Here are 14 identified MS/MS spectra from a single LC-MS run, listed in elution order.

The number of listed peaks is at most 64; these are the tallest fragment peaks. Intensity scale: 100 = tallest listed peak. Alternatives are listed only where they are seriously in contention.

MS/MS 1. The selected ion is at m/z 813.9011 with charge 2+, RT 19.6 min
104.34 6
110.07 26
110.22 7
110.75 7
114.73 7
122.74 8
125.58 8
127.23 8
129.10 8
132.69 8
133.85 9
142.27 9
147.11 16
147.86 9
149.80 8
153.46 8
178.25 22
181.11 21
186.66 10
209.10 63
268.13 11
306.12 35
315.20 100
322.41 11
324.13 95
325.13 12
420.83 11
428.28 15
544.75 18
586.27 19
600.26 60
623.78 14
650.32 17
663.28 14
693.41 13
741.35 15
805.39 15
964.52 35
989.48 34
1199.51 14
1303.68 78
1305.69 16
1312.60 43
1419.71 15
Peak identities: {"y1+ +K": 147.11, "y3+ +PA": 315.20, "y4+ +L": 428.28, "y6+ +HQ": 693.41, "y9+ +PSS": 964.52, "y12+ +PQN": 1303.68, "b2+ +HA": 209.10, "b3+ +D": 324.13, "b6+ +PQN": 663.28, "b11+": 1199.51, "b11++": 600.26, "b12+ +L": 1312.60, "y1-H2O+": 129.10, "b3-H2O+": 306.12, "a2+": 181.11, "p-NH3++": 805.39, "internal PSSHQL": 650.32, "imm. H": 110.07}
Sequence: HADPQNPSSHQLPAK (99%)
Theoretical neutral mass: 1625.7910 Da
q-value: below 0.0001
Measured neutral mass: 1625.788 Da

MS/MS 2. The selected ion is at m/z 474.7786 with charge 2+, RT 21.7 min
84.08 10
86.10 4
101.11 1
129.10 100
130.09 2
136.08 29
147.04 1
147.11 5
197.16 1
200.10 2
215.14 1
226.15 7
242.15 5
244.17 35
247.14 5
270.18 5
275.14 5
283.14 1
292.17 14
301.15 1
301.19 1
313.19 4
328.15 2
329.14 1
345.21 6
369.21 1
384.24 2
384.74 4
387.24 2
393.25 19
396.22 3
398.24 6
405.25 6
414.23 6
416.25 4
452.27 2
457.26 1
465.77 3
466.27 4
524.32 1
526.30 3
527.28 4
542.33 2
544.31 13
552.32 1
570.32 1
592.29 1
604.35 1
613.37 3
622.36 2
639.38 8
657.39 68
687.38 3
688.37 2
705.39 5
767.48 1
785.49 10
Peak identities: {"y1+ +K": 147.11, "y2+ +P": 244.17, "y3+ +T": 345.21, "b6+": 604.35, "b7+ +T": 705.39, "y1-H2O+": 129.10, "y1-NH3+": 130.09, "y2-H2O+": 226.15, "b7-H2O+": 687.38, "b7-NH3+": 688.37, "a1+": 101.11, "p-H2O++": 465.77, "imm. K-NH3": 84.08, "imm. L/I": 86.10, "p-H2O++ isotope": 466.27}
Sequence: KTIGFGTPK (90%)
Theoretical neutral mass: 947.5440 Da
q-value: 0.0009
Organism: Prevotella intermedia
Measured neutral mass: 947.543 Da

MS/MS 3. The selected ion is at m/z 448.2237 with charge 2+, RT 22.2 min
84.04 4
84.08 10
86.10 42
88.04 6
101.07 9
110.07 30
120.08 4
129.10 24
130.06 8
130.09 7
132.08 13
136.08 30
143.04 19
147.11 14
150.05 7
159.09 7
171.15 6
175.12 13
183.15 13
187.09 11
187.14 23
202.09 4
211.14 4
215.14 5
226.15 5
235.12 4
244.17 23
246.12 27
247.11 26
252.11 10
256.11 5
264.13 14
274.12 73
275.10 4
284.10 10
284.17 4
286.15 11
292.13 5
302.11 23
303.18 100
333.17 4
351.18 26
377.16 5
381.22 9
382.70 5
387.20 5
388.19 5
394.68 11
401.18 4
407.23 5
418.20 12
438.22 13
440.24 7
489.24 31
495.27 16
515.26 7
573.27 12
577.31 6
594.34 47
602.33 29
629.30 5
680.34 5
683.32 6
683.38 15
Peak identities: {"y1+ +K": 147.11, "y2+ +P": 244.17, "y3+ +H": 381.22, "y4+ +N": 495.27, "y5+ +V": 594.34, "b2+ +DW": 302.11, "b3+ +V": 401.18, "y1-H2O+": 129.10, "y1-NH3+": 130.09, "y2-H2O+": 226.15, "y5-NH3+": 577.31, "b2-H2O+": 284.10, "a1+": 88.04, "a2+": 274.12, "internal VNH": 351.18, "imm. K-NH3": 84.08, "imm. H": 110.07, "imm. W": 159.09}
Sequence: DWVNHPK (99%)
Theoretical neutral mass: 894.4348 Da
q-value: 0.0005
Measured neutral mass: 894.433 Da

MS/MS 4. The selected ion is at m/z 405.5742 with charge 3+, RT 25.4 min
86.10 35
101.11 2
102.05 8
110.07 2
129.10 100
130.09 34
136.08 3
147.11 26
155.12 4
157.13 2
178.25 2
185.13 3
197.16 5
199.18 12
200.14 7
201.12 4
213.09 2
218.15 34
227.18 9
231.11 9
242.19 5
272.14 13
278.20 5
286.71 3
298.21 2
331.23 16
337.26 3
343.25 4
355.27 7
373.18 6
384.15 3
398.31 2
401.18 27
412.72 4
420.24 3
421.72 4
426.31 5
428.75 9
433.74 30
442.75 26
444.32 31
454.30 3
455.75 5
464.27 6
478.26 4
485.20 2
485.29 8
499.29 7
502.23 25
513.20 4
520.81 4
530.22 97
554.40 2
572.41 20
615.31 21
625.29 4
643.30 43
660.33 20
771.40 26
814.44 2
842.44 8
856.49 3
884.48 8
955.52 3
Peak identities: {"y1+ +K": 147.11, "y2+ +A": 218.15, "y3+ +I": 331.23, "y4+ +L": 444.32, "y5+ +K": 572.41, "y5++": 286.71, "y6++ +I": 343.25, "b2+ +RD": 272.14, "b3+ +E": 401.18, "b4+ +E": 530.22, "b5+ +I": 643.30, "b6+ +K": 771.40, "b7+ +L": 884.48, "b7++": 442.75, "b8++ +I": 499.29, "y1-H2O+": 129.10, "y1-NH3+": 130.09, "y2-H2O+": 200.14, "y2-NH3+": 201.12, "y4-H2O+": 426.31, "y5-NH3++": 278.20, "y9-H2O++": 520.81, "b3-NH3+": 384.15, "b4-NH3+": 513.20, "b5-H2O+": 625.29, "b7-H2O++": 433.74, "a3+": 373.18, "a4+": 502.23, "a5+": 615.31, "a7+": 856.49, "internal IA-CO": 157.13, "internal IA": 185.13, "internal LI-CO": 199.18, "internal LI": 227.18, "internal IK": 242.19, "internal LIA": 298.21, "internal IKL": 355.27, "imm. L/I": 86.10, "imm. K": 101.11, "imm. E": 102.05}
Sequence: RDEEIKLIAK (99%)
Theoretical neutral mass: 1213.7030 Da
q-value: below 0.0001
Measured neutral mass: 1213.701 Da

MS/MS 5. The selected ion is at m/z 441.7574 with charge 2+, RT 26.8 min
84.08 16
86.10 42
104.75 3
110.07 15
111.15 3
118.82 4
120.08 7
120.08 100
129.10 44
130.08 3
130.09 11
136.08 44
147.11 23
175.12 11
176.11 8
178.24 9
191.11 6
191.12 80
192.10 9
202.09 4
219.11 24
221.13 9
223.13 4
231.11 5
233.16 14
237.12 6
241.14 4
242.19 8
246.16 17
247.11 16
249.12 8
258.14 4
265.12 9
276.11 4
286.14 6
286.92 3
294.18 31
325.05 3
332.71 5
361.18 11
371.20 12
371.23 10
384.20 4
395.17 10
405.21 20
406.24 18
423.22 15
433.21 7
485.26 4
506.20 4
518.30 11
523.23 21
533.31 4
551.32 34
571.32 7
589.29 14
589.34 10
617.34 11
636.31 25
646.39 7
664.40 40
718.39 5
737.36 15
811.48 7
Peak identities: {"y1+ +K": 147.11, "y2+ +F": 294.18, "y3+ +E": 423.22, "y4+ +K": 551.32, "y5+ +I": 664.40, "y5++": 332.71, "y6++ +F": 406.24, "b2+ +AF": 219.11, "b5+ +IKE": 589.34, "y1-H2O+": 129.10, "y1-NH3+": 130.09, "y3-H2O+": 405.21, "y4-H2O+": 533.31, "y5-H2O+": 646.39, "b5-H2O+": 571.32, "b6-H2O+": 718.39, "a2+": 191.12, "internal IK": 242.19, "internal KE": 258.14, "internal IKE": 371.23, "internal FIKE": 518.30, "imm. K-NH3": 84.08, "imm. L/I": 86.10, "imm. F": 120.08}
Sequence: AFIKEFK (99%)
Theoretical neutral mass: 881.5011 Da
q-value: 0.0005
Organism: Prevotella intermedia
Measured neutral mass: 881.500 Da

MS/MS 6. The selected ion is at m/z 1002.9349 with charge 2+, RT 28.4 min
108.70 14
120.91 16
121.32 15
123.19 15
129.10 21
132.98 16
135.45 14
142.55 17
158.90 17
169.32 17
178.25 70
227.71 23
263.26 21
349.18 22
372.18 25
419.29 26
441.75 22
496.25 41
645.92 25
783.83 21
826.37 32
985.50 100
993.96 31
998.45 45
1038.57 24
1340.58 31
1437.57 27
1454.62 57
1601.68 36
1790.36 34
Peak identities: {"y3+ +SSR": 349.18, "y4+ +F": 496.25, "y7+ +NTD": 826.37, "y9+ +TA": 998.45, "y12+ +NNN": 1340.58, "y13+ +N": 1454.62, "y14+ +F": 1601.68}
Sequence: SNTTFNNNNTANTDFSSR (90%)
Theoretical neutral mass: 2003.8569 Da
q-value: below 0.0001
Measured neutral mass: 2003.855 Da

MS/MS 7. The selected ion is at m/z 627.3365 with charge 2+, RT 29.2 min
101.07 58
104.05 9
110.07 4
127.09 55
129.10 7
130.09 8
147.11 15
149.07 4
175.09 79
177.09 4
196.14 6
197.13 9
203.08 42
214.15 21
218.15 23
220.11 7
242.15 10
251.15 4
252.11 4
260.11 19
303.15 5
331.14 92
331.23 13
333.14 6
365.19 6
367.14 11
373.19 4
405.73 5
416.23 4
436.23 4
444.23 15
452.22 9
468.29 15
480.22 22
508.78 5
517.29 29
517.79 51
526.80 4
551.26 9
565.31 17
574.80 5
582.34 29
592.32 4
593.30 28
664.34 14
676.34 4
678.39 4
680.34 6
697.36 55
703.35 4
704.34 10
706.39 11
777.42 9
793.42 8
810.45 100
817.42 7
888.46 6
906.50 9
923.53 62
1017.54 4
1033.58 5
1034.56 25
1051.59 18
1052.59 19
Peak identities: {"y1+ +K": 147.11, "y2+ +A": 218.15, "y3+ +L": 331.23, "y4+ +H": 468.29, "y5+ +N": 582.34, "y6+ +D": 697.36, "y7+ +I": 810.45, "y7++": 405.73, "y8+ +I": 923.53, "y9+ +Q": 1051.59, "b2+ +AM": 203.08, "b3+ +Q": 331.14, "b4+ +I": 444.23, "y1-H2O+": 129.10, "y1-NH3+": 130.09, "y5-NH3+": 565.31, "y6-NH3+": 680.34, "y7-NH3+": 793.42, "y8-NH3+": 906.50, "y9-H2O+": 1033.58, "y9-NH3+": 1034.56, "y9-H2O++": 517.29, "a2+": 175.09, "a3+": 303.15, "a4+": 416.23, "internal QI-CO": 214.15, "internal QI": 242.15, "internal HL": 251.15, "internal NH": 252.11, "internal MQ": 260.11, "internal NHL": 365.19, "internal DNH": 367.14, "internal MQI": 373.19, "internal NHLA": 436.23, "internal IDNH": 480.22, "imm. Q": 101.07, "imm. M": 104.05, "imm. H": 110.07, "y9+ isotope": 1052.59}
Sequence: AMQIIDNHLAK (99%)
Theoretical neutral mass: 1252.6598 Da
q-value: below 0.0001
Measured neutral mass: 1252.658 Da

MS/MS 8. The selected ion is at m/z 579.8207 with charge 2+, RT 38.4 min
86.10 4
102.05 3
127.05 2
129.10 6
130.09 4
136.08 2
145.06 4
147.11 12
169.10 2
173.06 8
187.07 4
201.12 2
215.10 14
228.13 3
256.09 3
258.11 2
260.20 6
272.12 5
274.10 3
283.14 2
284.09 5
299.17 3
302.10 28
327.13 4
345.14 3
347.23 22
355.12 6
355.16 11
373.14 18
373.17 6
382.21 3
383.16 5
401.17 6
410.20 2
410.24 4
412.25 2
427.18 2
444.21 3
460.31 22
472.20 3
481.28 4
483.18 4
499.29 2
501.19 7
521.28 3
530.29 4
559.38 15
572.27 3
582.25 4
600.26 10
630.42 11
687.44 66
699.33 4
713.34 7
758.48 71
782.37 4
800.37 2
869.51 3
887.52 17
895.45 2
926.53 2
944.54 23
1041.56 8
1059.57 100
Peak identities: {"y1+ +K": 147.11, "y2+ +L": 260.20, "y3+ +S": 347.23, "y4+ +L": 460.31, "y5+ +V": 559.38, "y6+ +A": 630.42, "y7+ +G": 687.44, "y8+ +A": 758.48, "y9+ +E": 887.52, "y10+ +G": 944.54, "y11+ +D": 1059.57, "y11++": 530.29, "b2+ +VD": 215.10, "b3+ +G": 272.12, "b4+ +E": 401.17, "b5+ +A": 472.20, "b7+ +GA": 600.26, "b8+ +V": 699.33, "y1-H2O+": 129.10, "y1-NH3+": 130.09, "y9-H2O+": 869.51, "y10-H2O+": 926.53, "y11-H2O+": 1041.56, "y11-H2O++": 521.28, "b4-H2O+": 383.16, "b7-H2O+": 582.25, "a4+": 373.17, "a5+": 444.21, "a7+": 572.27, "internal DG-CO": 145.06, "internal DG": 173.06, "internal GE": 187.07, "internal LS": 201.12, "internal GAV": 228.13, "internal GEA": 258.11, "internal DGE-H2O": 284.09, "internal AGAV": 299.17, "internal DGE": 302.10, "internal DGEA": 373.14, "imm. L/I": 86.10, "imm. E": 102.05}
Sequence: VDGEAGAVLSLK (99%)
Theoretical neutral mass: 1157.6292 Da
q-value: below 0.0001
Measured neutral mass: 1157.627 Da

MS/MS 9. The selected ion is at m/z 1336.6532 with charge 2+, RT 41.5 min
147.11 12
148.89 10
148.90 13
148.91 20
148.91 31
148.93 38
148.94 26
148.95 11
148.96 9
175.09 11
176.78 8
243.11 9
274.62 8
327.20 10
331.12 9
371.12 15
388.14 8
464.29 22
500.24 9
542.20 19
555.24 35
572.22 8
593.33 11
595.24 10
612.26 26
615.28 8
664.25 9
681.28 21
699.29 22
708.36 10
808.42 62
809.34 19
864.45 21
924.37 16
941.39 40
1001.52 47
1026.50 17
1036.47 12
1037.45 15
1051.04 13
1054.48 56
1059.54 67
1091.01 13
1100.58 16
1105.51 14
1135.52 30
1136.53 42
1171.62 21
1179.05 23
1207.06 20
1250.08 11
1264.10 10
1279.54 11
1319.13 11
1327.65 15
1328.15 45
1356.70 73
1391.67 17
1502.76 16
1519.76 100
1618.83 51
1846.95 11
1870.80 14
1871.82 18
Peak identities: {"y1+ +K": 147.11, "y4+ +FGI": 464.29, "y5+ +E": 593.33, "y6+ +D": 708.36, "y7+ +R": 864.45, "y8+ +H": 1001.52, "y9+ +V": 1100.58, "y10+ +A": 1171.62, "y12+ +GQ": 1356.70, "y13+ +Y": 1519.76, "y14+ +V": 1618.83, "y19++": 1059.54, "b5+": 555.24, "b6+ +G": 612.26, "b7+ +S": 699.29, "b9+ +QN": 941.39, "b10+ +I": 1054.48, "b22++": 1207.06, "b6-NH3+": 595.24, "b7-H2O+": 681.28, "b8-H2O+": 809.34, "b9-NH3+": 924.37, "b10-H2O+": 1036.47, "b10-NH3+": 1037.45, "b11-NH3+": 1136.53, "p-H2O++": 1327.65, "p-NH3++": 1328.15, "internal QN": 243.11, "internal NIV": 327.20, "internal TNDG": 388.14}
Sequence: [Gln->pyro-Glu]-QLTNDGSQNIVYGQAVHRDEFGIK (99%)
Theoretical neutral mass: 2671.2990 Da
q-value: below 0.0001
Organism: Prevotella intermedia
Measured neutral mass: 2671.292 Da

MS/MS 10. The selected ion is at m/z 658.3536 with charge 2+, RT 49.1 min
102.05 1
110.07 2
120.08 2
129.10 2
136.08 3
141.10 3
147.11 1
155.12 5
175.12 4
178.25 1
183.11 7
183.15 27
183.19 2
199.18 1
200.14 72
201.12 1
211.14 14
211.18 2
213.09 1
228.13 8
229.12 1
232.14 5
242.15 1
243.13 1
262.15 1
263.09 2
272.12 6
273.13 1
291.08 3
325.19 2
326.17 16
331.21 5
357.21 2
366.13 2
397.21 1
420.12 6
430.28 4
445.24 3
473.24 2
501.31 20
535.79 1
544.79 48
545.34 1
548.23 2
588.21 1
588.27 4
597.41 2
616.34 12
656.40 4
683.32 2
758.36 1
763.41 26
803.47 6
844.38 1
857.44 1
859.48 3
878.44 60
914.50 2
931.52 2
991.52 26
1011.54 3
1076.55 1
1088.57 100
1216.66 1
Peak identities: {"y1+ +R": 175.12, "y2+ +G": 232.14, "y3+ +V": 331.21, "y4+ +V": 430.28, "y5+ +A": 501.31, "y6+ +D": 616.34, "y7+ +F": 763.41, "y8+ +D": 878.44, "y9+ +L": 991.52, "y10+ +P": 1088.57, "y10++": 544.79, "b2+ +NI": 228.13, "b3+ +P": 325.19, "y10-H2O++": 535.79, "a2+": 200.14, "internal IP-CO": 183.15, "internal LD-CO": 201.12, "internal IP": 211.14, "internal LD": 229.12, "internal PLD": 326.17, "internal PLDF": 473.24, "internal PLDFD": 588.27, "imm. F": 120.08}
Sequence: NIPLDFDAVVGR (99%)
Theoretical neutral mass: 1314.6932 Da
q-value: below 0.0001
Organism: Prevotella intermedia
Measured neutral mass: 1314.693 Da
Looks chimeric with: VGDLQFPDALLK/2 at m/z 658.36, with y1+ 147.11, b3+ 272.12, y6+ 656.40, y7+ 803.47, y8+ 931.52, y11+ 1216.66

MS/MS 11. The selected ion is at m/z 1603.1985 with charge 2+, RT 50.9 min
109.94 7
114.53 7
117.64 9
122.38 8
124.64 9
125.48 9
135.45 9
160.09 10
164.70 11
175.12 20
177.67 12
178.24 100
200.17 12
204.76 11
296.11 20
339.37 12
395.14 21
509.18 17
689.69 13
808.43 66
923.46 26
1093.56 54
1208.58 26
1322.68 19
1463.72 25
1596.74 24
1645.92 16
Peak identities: {"y1+ +R": 175.12, "y8+": 808.43, "y9+ +D": 923.46, "y11+ +GL": 1093.56, "y12+ +D": 1208.58, "y15+ +C[Carbamidomethyl]DI": 1596.74, "b3+ +C[Carbamidomethyl]YA": 395.14, "b4+ +N": 509.18, "a2+": 296.11}
Sequence: C[Carbamidomethyl]YANFALAGNSGPNGDC[Carbamidomethyl]DIDGLDGGTTGFIR (90%)
Theoretical neutral mass: 3204.3877 Da
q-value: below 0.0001
Measured neutral mass: 3204.382 Da

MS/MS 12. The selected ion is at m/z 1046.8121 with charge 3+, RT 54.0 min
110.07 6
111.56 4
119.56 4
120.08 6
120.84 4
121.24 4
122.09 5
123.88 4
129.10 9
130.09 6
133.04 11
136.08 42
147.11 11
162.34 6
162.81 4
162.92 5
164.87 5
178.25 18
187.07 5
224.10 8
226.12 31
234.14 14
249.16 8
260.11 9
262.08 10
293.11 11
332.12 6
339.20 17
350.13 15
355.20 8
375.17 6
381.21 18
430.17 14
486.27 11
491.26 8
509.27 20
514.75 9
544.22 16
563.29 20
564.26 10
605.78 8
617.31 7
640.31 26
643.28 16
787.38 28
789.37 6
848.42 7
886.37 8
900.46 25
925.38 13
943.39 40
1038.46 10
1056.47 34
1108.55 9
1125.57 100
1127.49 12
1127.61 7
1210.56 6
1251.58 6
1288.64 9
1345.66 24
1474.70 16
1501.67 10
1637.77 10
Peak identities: {"y1+ +K": 147.11, "y2+ +S": 234.14, "y3+ +F": 381.21, "y4+ +Q": 509.27, "y5+ +M": 640.31, "y6+ +F": 787.38, "y7+ +L": 900.46, "y9+ +PQ": 1125.57, "y9++": 563.29, "y10+ +Y": 1288.64, "y11+ +G": 1345.66, "y12+ +E": 1474.70, "y13+ +Y": 1637.77, "b2+ +EY": 293.11, "b3+ +H": 430.17, "b4+ +N": 544.22, "b5+ +V": 643.28, "b7+ +EN": 886.37, "b8+ +G": 943.39, "b9+ +I": 1056.47, "b10++ +A": 564.26, "b13+ +TC[Carbamidomethyl]L": 1501.67, "y1-H2O+": 129.10, "y1-NH3+": 130.09, "y4-H2O+": 491.26, "y9-NH3+": 1108.55, "b8-H2O+": 925.38, "b9-H2O+": 1038.46, "b11-H2O+": 1210.56, "b11-H2O++": 605.78, "internal EG": 187.07, "internal PQ": 226.12, "internal MQ": 260.11, "internal TC[Carbamidomethyl]": 262.08, "internal YEG-H2O": 332.12, "internal PQL": 339.20, "internal YEG": 350.13, "internal TC[Carbamidomethyl]L": 375.17, "internal PQLF": 486.27, "internal PQLFM": 617.31, "imm. H": 110.07, "imm. F": 120.08, "imm. C(cam)": 133.04, "imm. Y": 136.08}
Sequence: EYHNVENGIATC[Carbamidomethyl]LYEGYPQLFMQFSK (99%)
Theoretical neutral mass: 3137.4263 Da
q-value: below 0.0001
Measured neutral mass: 3137.414 Da

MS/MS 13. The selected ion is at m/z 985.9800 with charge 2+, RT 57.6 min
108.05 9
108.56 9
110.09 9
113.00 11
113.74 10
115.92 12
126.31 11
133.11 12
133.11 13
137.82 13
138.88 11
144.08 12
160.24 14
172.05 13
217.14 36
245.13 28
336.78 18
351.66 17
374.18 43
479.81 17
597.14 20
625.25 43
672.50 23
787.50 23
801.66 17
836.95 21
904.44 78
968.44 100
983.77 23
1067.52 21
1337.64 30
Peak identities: {"y5+": 625.25, "y8+ +PFV": 968.44, "y9+ +V": 1067.52, "y12+ +GNV": 1337.64, "b2+ +LM": 245.13, "b3+ +E": 374.18, "y8-CH4SO+": 904.44, "a2+": 217.14}
Sequence: LMEFLGNVVPFVSEM[Oxidation]DK (90%)
Theoretical neutral mass: 1969.9529 Da
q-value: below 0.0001
Measured neutral mass: 1969.945 Da

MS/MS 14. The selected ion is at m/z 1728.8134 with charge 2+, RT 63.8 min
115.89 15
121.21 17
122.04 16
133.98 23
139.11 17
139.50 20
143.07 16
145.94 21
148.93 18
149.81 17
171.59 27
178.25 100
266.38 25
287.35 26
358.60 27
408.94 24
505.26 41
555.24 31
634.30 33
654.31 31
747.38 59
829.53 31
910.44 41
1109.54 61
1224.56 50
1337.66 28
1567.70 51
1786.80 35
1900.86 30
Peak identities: {"y4+": 505.26, "y5+ +E": 634.30, "y6+ +L": 747.38, "y7+ +Y": 910.44, "y9+ +AQ": 1109.54, "y10+ +D": 1224.56, "y11+ +I": 1337.66, "y13+ +DD": 1567.70, "b6-H2O+": 555.24, "b7-H2O+": 654.31}
Sequence: EGETVGVLDIDSTQLNAFDDIDAQYLEQAMR (90%)
Theoretical neutral mass: 3455.6039 Da
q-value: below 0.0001
Measured neutral mass: 3455.612 Da

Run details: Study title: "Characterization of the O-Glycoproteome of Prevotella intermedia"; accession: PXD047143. Biological source: Prevotella intermedia ATCC 25611 = DSM 20706. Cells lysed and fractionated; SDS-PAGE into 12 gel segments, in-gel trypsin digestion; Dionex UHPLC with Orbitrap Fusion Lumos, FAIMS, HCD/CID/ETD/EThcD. Protein cleavage by trypsin. The measurements were made on Orbitrap Fusion Lumos.